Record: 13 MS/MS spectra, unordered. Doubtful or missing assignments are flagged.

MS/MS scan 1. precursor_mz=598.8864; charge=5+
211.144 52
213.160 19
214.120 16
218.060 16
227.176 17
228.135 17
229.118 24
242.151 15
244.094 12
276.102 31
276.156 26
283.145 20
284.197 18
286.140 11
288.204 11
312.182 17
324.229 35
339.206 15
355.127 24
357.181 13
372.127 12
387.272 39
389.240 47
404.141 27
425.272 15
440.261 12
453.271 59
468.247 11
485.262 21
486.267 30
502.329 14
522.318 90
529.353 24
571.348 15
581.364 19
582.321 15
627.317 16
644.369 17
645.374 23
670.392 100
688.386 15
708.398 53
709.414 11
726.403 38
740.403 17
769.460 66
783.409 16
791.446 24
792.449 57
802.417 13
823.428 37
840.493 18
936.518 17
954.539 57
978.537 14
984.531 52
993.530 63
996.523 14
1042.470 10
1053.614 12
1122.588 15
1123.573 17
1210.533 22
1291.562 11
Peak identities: 312.18 (y2) | 425.27 (y3) | 522.32 (y4) | 708.40 (y5) | 823.43 (y6) | 936.52 (y7) | 993.53 (y8) | 1122.59 (y9) | 355.13 (b4-H2O) | 1210.53 (b12-H2O) | 242.15 (int GAL) | 244.09 (int GAD) | 286.14 (int VEG) | 357.18 (int GALD)
Leading candidate: EGADFALHSDQGALDAGNVEGLDWPIHR
P(correct): 90%

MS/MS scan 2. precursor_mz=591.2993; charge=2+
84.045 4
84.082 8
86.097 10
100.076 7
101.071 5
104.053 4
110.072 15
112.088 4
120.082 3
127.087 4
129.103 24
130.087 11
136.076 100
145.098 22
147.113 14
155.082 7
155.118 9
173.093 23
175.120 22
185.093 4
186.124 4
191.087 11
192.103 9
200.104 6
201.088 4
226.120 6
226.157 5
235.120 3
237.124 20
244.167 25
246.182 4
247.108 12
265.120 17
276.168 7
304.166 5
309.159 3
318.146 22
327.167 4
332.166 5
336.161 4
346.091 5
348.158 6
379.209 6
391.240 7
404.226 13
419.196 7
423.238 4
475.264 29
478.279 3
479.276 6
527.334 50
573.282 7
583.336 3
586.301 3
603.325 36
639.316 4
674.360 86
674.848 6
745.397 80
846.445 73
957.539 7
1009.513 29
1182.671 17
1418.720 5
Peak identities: 175.12 (y1) | 276.17 (y2) | 404.23 (y3) | 475.26 (y4) | 603.33 (y5) | 674.36 (y6) | 745.40 (y7) | 846.45 (y8) | 1009.51 (y9) | 173.09 (b2) | 336.16 (b3) | 586.30 (y5-NH3) | 155.08 (b2-H2O) | 318.15 (b3-H2O) | 419.20 (b4-H2O) | 145.10 (a2) | 200.10 (int AQ) | 237.12 (int TY-CO) | 247.11 (int TY-H2O) | 265.12 (int TY) | 84.05 (imm(Q-NH3)) | 101.07 (imm(Q)) | 112.09 (imm(R-NH3)) | 136.08 (imm(Y))
Leading candidate: ATYTAAQAQTR
P(correct): 99%

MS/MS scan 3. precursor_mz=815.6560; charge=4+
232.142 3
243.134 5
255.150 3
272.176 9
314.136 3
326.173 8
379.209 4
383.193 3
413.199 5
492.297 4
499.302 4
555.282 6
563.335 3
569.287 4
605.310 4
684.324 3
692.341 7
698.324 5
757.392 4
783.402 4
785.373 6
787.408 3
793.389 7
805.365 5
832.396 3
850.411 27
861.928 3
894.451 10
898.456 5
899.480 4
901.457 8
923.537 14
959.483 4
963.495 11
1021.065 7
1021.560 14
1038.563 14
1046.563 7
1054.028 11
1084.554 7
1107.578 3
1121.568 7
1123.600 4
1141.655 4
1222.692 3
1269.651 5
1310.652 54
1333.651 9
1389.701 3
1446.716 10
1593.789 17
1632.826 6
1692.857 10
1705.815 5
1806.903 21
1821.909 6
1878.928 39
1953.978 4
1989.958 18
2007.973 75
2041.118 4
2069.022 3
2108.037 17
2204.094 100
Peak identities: 232.14 (y2) | 605.31 (y5) | 692.34 (y6) | 793.39 (y7) | 850.41 (y8) | 963.50 (y9) | 1121.57 (y11) | 379.21 (b4) | 492.30 (b5) | 563.34 (b6) | 1123.60 (b12) | 1389.70 (b14) | 1446.72 (b15) | 1593.79 (b16) | 1692.86 (b17) | 1806.90 (b18) | 1953.98 (b19) | 832.40 (y8-H2O)
Leading candidate: LGAHLAAGTTVMHEGFVNFNAGTLGTSMIEGR
P(correct): 99%

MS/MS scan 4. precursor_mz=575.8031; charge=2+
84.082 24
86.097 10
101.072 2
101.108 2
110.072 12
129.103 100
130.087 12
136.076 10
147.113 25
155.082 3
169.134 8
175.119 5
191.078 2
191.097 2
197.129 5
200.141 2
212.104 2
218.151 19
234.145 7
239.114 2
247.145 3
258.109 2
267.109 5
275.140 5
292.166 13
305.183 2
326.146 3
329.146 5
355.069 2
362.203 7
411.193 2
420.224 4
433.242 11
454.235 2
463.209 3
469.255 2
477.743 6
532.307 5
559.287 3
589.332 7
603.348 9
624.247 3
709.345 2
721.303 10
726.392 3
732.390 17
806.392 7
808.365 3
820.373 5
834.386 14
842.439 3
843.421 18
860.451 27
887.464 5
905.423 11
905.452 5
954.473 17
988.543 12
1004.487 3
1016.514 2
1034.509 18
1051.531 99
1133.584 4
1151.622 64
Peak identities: 147.11 (y1) | 218.15 (y2) | 532.31 (y5) | 589.33 (y6) | 726.39 (y7) | 954.47 (y10) | 477.74 (y10²⁺) | 1051.53 (y11) | 197.13 (b2) | 820.37 (b9) | 1004.49 (b11) | 129.10 (y1-H2O) | 130.09 (y1-NH3) | 200.14 (y2-H2O) | 1034.51 (y11-NH3) | 169.13 (a2) | 212.10 (int PGG) | 326.15 (int PGGN) | 463.21 (int PGGNH) | 84.08 (imm(K-NH3)) | 86.10 (imm(L/I)) | 101.11 (imm(K)) | 110.07 (imm(H))
Leading candidate: VPGGNHGSNIAK
P(correct): 99%

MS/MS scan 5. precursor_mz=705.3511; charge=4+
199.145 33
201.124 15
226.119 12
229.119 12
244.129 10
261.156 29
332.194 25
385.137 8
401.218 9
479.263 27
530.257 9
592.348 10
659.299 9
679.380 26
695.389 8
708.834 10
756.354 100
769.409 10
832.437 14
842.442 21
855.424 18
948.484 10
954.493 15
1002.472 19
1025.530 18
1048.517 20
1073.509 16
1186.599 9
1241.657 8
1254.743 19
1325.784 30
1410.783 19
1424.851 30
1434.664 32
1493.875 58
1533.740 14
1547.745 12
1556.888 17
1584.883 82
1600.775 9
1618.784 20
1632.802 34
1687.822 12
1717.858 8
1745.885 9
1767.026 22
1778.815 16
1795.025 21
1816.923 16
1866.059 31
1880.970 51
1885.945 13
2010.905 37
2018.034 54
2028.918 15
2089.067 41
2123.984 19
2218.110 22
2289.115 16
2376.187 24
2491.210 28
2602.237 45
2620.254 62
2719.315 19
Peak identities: 261.16 (y2) | 332.19 (y3) | 479.26 (y4) | 592.35 (y5) | 679.38 (y6) | 842.44 (y7) | 1002.47 (y8) | 1073.51 (y9) | 1186.60 (y10) | 1880.97 (y17) | 2018.03 (y18) | 2089.07 (y19) | 2218.11 (y20) | 2376.19 (y22) | 2491.21 (y23) | 2620.25 (y24) | 2719.32 (y25) | 199.15 (b2) | 1632.80 (b16) | 1745.89 (b17) | 1816.92 (b18) | 244.13 (y2-NH3) | 2602.24 (y24-H2O) | 201.12 (int SL) | 229.12 (int VE)
Leading candidate: VVEDSAEAHGIRPVGDIAC[Carbamidomethyl]YSLFANK
P(correct): 99%

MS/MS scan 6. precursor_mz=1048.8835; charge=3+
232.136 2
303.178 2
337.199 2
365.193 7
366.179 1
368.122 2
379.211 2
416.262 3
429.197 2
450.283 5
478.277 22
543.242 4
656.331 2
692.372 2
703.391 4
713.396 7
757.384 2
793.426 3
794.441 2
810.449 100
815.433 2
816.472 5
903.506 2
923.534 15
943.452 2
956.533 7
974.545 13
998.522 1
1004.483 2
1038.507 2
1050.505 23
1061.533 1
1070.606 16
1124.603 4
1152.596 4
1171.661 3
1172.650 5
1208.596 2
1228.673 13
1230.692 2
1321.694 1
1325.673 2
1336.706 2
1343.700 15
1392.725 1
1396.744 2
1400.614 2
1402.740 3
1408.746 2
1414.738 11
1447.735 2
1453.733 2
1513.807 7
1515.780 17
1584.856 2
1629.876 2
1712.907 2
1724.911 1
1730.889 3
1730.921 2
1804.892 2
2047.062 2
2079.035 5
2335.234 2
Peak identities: 303.18 (y3) | 416.26 (y4) | 713.40 (y7) | 810.45 (y8) | 923.53 (y9) | 1070.61 (y10) | 1171.66 (y11) | 1228.67 (y12) | 1343.70 (y13) | 1414.74 (y14) | 1515.78 (y15) | 365.19 (b4) | 478.28 (b5) | 703.39 (b8) | 816.47 (b9) | 903.51 (b10) | 974.55 (b11) | 1172.65 (b13) | 1402.74 (b15) | 1629.88 (b17) | 815.43 (b17²⁺) | 1730.92 (b18) | 2335.23 (b24) | 793.43 (y8-NH3) | 1325.67 (y13-H2O) | 1396.74 (y14-H2O) | 1724.91 (y17-H2O) | 956.53 (b11-H2O) | 1712.91 (b18-H2O) | 337.20 (a4) | 450.28 (a5) | 379.21 (int AGHI) | 429.20 (int PTTE) | 543.24 (int PTTEN) | 656.33 (int PTTENL)
Leading candidate: VAGHIPGALSAPTTENLTADGTFLPPAELAGR
P(correct): 99%

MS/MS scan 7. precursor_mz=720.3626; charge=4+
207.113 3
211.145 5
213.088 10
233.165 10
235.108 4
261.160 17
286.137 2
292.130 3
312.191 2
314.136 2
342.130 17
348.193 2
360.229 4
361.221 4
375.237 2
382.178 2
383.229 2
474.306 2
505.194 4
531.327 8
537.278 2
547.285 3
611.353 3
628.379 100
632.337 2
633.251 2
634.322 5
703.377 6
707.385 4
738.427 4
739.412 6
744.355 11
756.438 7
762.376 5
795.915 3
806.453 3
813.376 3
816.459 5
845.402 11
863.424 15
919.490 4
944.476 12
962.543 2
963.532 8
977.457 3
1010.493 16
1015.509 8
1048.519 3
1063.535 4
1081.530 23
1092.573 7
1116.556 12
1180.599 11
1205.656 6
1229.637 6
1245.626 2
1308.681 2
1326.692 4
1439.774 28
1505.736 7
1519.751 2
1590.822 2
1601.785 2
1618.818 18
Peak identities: 361.22 (y3) | 474.31 (y4) | 531.33 (y5) | 628.38 (y6) | 756.44 (y7) | 286.14 (b3) | 813.38 (b8) | 1505.74 (b15) | 1618.82 (b16) | 611.35 (y6-NH3) | 738.43 (y7-H2O) | 739.41 (y7-NH3) | 1601.79 (b16-NH3) | 1590.82 (a16) | 342.13 (int PDE) | 505.19 (int PDEY) | 633.25 (int PDEYQ)
Leading candidate: VGEENQGVVGLHQTGIPDEYQPGLSVR
P(correct): 90%

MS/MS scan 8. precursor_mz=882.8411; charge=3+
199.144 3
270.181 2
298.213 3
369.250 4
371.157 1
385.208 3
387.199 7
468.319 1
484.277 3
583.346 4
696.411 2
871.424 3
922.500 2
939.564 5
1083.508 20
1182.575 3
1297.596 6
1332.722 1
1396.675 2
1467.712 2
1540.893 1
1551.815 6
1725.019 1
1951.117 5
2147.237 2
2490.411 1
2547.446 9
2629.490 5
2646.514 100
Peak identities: 696.41 (y6) | 922.50 (y8) | 1332.72 (y12) | 2490.41 (y24) | 1540.89 (b15) | 1725.02 (b17) | 1951.12 (b19) | 2147.24 (b21) | 2646.51 (prec)
Leading candidate: RVAPLSVRPAPAVPEALPEPVPERV
P(correct): 90%

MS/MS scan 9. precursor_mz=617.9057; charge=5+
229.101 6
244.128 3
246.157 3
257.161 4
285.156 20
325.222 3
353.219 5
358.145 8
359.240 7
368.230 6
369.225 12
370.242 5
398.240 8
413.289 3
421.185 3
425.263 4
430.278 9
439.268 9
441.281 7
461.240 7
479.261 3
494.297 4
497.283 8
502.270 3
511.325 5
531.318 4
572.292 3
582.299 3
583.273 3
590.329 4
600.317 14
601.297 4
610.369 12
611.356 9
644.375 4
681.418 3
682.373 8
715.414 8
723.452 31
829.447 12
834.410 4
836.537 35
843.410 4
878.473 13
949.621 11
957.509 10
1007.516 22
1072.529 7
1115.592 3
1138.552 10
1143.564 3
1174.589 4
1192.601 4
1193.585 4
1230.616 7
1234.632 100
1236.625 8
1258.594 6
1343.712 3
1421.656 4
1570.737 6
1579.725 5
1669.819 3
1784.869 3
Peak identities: 246.16 (y2) | 359.24 (y3) | 430.28 (y4) | 531.32 (y5) | 1192.60 (y12) | 843.41 (y17²⁺) | 1784.87 (y18) | 1193.59 (y23²⁺) | 257.16 (y5-H2O²⁺) | 1174.59 (y12-H2O) | 834.41 (y17-H2O²⁺) | 583.27 (b6-H2O)
Leading candidate: IADAETVFWNGPVGVAEHPDYAGGTTAIAR
P(correct): 90%

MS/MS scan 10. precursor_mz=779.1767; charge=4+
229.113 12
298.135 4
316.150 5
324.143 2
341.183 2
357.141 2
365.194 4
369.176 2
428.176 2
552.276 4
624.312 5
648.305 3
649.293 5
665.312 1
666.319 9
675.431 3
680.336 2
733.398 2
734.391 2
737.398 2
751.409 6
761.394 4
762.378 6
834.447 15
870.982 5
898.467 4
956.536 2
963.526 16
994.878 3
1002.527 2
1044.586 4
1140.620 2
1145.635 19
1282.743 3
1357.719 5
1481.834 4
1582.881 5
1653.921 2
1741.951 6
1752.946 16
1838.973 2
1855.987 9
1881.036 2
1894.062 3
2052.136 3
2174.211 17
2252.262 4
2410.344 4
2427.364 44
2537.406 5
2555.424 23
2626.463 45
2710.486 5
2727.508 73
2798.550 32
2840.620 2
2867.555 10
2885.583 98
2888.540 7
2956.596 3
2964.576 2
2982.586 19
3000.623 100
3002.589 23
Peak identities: 624.31 (y5) | 737.40 (y6) | 834.45 (y7) | 1044.59 (y9) | 1145.64 (y10) | 1357.72 (y12) | 1752.95 (y16) | 1881.04 (y17) | 2174.21 (y20) | 2427.36 (y22) | 2555.42 (y23) | 2626.46 (y24) | 2727.51 (y25) | 2798.55 (y26) | 2885.58 (y27) | 3000.62 (y28) | 316.15 (b3) | 1140.62 (b22²⁺) | 2410.34 (y22-NH3) | 2537.41 (y23-H2O) | 2710.49 (y25-NH3) | 2867.56 (y27-H2O) | 2982.59 (y28-H2O) | 369.18 (b4-H2O) | 1582.88 (b16-H2O) | 675.43 (int PRPPVK)
Leading candidate: IDSATAQPRPPVKPAARPDTPIPLSYAQR
P(correct): 99%

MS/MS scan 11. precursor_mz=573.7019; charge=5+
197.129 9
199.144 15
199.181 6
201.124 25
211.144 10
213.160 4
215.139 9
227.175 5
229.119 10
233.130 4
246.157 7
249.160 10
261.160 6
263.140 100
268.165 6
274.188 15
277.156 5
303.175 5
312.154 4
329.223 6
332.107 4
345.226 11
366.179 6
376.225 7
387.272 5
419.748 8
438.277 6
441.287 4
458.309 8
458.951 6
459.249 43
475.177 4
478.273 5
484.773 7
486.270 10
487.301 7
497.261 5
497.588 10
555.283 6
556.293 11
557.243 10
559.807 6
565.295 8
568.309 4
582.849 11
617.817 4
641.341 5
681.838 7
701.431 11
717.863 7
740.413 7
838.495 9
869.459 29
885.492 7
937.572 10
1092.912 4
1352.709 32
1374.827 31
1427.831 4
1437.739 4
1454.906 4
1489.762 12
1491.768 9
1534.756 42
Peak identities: 274.19 (y2) | 387.27 (y3) | 486.27 (y8²⁺) | 559.81 (y9²⁺) | 681.84 (y11²⁺) | 1534.76 (y13)
Leading candidate: LGEHLAPATVELVTAEDFTDRPDLVR
P(correct): 60%

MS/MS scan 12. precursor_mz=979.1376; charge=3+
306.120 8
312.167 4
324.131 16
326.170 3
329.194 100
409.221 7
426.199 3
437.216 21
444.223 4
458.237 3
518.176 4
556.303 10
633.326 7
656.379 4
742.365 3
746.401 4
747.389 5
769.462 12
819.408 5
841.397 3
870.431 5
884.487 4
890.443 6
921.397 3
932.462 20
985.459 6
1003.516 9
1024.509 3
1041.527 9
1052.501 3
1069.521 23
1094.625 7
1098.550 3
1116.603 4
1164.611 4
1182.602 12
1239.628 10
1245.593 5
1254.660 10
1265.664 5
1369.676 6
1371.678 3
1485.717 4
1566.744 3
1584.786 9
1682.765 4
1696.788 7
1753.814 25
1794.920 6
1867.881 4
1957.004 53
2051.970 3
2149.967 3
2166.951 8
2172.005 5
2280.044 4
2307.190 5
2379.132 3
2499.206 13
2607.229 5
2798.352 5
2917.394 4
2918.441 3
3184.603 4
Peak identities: 329.19 (y3) | 444.22 (y4) | 656.38 (y6) | 769.46 (y7) | 884.49 (y8) | 1094.63 (y10) | 1254.66 (y11) | 1369.68 (y12) | 1696.79 (y15) | 1753.81 (y16) | 2499.21 (y23) | 2798.35 (y26) | 324.13 (b3) | 437.22 (b4) | 747.39 (b7) | 932.46 (b9) | 1069.52 (b10) | 1182.60 (b11) | 1239.63 (b12) | 1566.74 (b15) | 921.40 (b17²⁺) | 2166.95 (b20) | 2280.04 (b21) | 2379.13 (b22) | 2607.23 (b24) | 312.17 (y3-NH3) | 2172.01 (y20-NH3) | 306.12 (b3-H2O) | 1052.50 (b10-NH3) | 409.22 (a4) | 1041.53 (a10) | 326.17 (int PLD)
Leading candidate: HGELPVNANHLGPDDDC[Carbamidomethyl]PLDLVLDPGR
P(correct): 99%

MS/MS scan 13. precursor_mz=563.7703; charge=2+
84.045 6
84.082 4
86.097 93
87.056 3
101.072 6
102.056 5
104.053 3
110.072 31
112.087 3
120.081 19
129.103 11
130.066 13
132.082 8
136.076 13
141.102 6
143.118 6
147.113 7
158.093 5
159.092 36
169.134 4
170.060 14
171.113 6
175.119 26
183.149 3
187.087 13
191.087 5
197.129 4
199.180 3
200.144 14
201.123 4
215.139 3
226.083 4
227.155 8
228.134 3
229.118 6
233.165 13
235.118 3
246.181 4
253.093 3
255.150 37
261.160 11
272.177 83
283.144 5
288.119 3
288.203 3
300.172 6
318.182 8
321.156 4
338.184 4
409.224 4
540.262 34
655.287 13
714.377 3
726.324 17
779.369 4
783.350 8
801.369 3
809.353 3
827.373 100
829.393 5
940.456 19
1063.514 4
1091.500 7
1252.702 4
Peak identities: 175.12 (y1) | 338.18 (y2) | 409.22 (y3) | 540.26 (y4) | 655.29 (y5) | 726.32 (y6) | 827.37 (y7) | 940.46 (y8) | 300.17 (b2) | 158.09 (y1-NH3) | 321.16 (y2-NH3) | 809.35 (y7-H2O) | 272.18 (a2) | 197.13 (int IT-H2O) | 215.14 (int IT) | 288.12 (int TAD) | 86.10 (imm(L/I)) | 104.05 (imm(M)) | 112.09 (imm(R-NH3)) | 136.08 (imm(Y)) | 159.09 (imm(W))
Leading candidate: WITADMAYR
P(correct): 99%

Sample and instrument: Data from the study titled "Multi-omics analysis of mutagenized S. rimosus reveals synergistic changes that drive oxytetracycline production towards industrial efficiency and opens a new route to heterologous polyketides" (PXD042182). Sample from Streptomyces rimosus subsp. rimosus. The protein sample was treated with trypsin for digestion. For these measurements the instrument was Q Exactive HF. Where isotope peaks gave a fragment's charge, it was converted to its singly charged m/z.